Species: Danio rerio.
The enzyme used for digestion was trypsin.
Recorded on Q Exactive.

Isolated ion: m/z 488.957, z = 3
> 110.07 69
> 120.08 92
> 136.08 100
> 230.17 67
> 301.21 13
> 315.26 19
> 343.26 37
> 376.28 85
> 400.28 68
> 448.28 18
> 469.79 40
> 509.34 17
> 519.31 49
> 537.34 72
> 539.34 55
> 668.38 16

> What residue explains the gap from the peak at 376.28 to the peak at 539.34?
With a residue mass of 163.06, tyrosine (Y) matches the gap of 163.06.

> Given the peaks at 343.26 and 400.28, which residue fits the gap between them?
Observed difference: 57.02. Matching residue: glycine (G). Residue mass: 57.02.

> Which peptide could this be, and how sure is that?
[TMT6plex]-IGHFIEYK[TMT6plex] 99%

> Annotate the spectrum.
110.07 (Imm-H), 120.08 (Imm-F), 136.08 (Imm-Y), 230.17 (intact tag), 315.26 (a1), 343.26 (b1), 376.28 (y1), 400.28 (b2), 509.34 (a3), 537.34 (b3), 539.34 (y2), 668.38 (y3)

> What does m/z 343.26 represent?
The m/z 343.26 peak is b1, meaning the first residue (I), charge 1+.

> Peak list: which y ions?
y1, y2 and y3.